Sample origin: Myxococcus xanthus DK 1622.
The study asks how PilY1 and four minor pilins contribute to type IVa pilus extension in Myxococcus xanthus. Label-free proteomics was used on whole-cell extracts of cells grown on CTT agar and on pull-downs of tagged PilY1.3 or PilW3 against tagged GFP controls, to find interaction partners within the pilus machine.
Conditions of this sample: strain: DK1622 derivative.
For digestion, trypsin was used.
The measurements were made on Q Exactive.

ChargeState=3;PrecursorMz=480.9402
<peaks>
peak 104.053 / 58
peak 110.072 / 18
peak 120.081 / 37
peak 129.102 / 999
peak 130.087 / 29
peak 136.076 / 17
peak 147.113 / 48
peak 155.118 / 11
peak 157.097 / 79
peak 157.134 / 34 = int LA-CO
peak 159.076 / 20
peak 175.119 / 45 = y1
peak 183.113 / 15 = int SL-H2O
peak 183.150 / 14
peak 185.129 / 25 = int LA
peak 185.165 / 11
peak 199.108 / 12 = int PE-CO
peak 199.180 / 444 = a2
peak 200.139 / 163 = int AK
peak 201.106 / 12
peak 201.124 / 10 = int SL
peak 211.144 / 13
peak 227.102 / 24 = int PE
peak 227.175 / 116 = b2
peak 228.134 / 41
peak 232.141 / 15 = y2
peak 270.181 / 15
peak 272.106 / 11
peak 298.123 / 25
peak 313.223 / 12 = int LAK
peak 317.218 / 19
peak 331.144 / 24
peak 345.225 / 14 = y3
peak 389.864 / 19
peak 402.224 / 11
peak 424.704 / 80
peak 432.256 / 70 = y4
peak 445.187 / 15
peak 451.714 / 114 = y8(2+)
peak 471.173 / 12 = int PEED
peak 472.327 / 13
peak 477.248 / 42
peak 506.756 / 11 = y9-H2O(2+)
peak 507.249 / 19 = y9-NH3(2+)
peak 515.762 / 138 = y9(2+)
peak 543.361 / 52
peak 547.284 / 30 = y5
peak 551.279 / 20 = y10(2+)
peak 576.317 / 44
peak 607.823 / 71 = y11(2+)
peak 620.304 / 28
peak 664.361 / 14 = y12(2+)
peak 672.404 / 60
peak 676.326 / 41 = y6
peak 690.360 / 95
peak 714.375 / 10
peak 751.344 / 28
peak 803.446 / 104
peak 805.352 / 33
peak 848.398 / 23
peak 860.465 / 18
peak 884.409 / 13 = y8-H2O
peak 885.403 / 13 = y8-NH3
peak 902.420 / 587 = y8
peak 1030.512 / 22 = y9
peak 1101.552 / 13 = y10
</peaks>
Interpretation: LILAKPEEDSLGR, probability 99%
Elemental formula: C63H109N17O21 | Calculated monoisotopic mass: 1439.7984 Da | Error: +0.3 ppm | Intensity explained: 49% | Bonds covered: 11 of 12 | Taxon: Myxococcus xanthus | Order taken from the database: P6-E7
Further peaks fit a co-eluting peptide: TGMEAAIIR (2+, m/z 481.26): b2 at 159.076 | y4 at 472.327 | y5 at 543.361 | y6 at 672.404 | y7 at 803.446 | y8 at 860.465